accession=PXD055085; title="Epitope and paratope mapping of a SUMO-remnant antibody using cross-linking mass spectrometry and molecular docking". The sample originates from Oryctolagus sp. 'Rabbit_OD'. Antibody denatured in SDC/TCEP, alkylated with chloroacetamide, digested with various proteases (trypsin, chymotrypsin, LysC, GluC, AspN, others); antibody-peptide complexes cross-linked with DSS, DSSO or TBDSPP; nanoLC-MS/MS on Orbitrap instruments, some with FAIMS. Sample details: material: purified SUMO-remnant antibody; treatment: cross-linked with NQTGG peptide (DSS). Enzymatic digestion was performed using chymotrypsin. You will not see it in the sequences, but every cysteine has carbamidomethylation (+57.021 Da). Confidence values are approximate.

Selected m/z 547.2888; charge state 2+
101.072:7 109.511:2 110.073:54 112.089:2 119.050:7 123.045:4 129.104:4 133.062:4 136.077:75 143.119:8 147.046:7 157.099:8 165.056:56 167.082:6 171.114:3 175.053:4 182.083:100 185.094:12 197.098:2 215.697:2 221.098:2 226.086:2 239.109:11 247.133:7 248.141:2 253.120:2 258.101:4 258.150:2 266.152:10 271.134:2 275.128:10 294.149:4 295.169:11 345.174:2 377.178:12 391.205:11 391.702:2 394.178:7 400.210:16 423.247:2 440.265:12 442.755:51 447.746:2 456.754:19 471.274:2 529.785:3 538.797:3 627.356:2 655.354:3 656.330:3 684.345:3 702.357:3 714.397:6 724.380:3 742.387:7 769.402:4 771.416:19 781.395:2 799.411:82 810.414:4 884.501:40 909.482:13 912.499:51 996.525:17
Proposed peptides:
1. PSVRQSSGLY	99%
Mods: none
Mass error: +6.1 ppm
Bond coverage: 8 of 9
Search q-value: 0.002
Peak assignments:
* 182.083 = y1
* 295.169 = y2
* 810.414 = y7
* 909.482 = y8
* 996.525 = y9
* 185.094 = b2
* 440.265 = b4
* 655.354 = b6
* 742.387 = b7
* 799.411 = b8
* 400.210 = b8^2
* 912.499 = b9
* 456.754 = b9^2
* 167.082 = b2-18
* 266.152 = b3-18
* 423.247 = b4-17
* 724.380 = b7-18
* 781.395 = b8-18
* 391.205 = b8-18^2
* 391.702 = b8-17^2
* 447.746 = b9-18^2
* 157.099 = a2
* 714.397 = a7
* 771.416 = a8
* 884.501 = a9
* 143.119 = int GL-28
* 171.114 = int GL
* 471.274 = int SVRQ
* 101.072 = imm(Q)
* 112.089 = imm(R-17)
* 136.077 = imm(Y)